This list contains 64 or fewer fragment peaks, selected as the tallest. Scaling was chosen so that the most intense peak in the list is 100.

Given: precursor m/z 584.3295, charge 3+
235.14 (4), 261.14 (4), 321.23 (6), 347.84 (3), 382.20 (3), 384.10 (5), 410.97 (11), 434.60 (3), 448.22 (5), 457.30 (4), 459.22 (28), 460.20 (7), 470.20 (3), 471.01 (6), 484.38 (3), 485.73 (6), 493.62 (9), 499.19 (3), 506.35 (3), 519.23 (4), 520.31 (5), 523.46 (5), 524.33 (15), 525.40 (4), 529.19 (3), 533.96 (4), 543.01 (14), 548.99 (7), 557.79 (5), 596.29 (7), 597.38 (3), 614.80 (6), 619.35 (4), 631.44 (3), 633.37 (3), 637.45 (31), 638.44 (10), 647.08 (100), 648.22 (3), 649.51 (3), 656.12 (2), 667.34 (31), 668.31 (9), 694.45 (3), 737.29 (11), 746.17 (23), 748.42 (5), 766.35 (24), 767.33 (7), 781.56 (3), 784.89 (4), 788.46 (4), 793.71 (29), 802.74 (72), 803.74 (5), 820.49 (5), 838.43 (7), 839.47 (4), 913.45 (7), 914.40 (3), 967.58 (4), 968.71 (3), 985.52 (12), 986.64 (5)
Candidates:
1. PSILLLGSGFVAHPTLE - firm, 99%
Modifications: none
Monoisotopic mass: 1749.9665 Da
Intensity explained: 82%
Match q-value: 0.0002
Organism: Schizosaccharomyces pombe
Precursor neutral mass: 1749.967 Da
Residues whose order the peaks leave open: P1-L5, P14-T15
Interpreted peaks: 261.14 [y_2], 410.97 [b_9-H2O 2+], 457.30 [y_8 2+], 459.22 [y_4], 460.20 [y_4 M+1], 485.73 [y_9 2+], 493.62 [b_10 2+], 506.35 [b_5-H2O], 524.33 [b_5], 525.40 [b_5 M+1], 543.01 [b_11 2+], 557.79 [y_11 2+], 596.29 [y_5], 597.38 [y_5 M+1], 619.35 [b_6-H2O], 637.45 [b_6], 638.44 [b_6 M+1], 647.08 [b_13 2+], 667.34 [y_6], 668.31 [y_6 M+1], 694.45 [b_7], 746.17 [b_15 2+], 748.42 [y_7-H2O], 766.35 [y_7], 767.33 [y_7 M+1], 781.56 [b_8], 793.71 [b_16-H2O 2+], 802.74 [b_16 2+], 820.49 [b_9-H2O], 838.43 [b_9], 839.47 [b_9 M+1], 913.45 [y_8], 914.40 [y_8 M+1], 967.58 [b_10-H2O], 968.71 [b_10-H2O M+1], 985.52 [b_10], 986.64 [b_10 M+1]

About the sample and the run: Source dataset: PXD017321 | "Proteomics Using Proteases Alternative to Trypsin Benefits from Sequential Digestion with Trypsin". Sample organism: Schizosaccharomyces pombe OY26. Experimental condition: strain: oy26; material: whole cell lysate; extract: in-gel digest with GluC. Enzyme: Glu-C. Acquisition details: instrument LTQ Orbitrap Elite, fragmentation CID. MS2 resolution: low (0.5 m/z tolerance).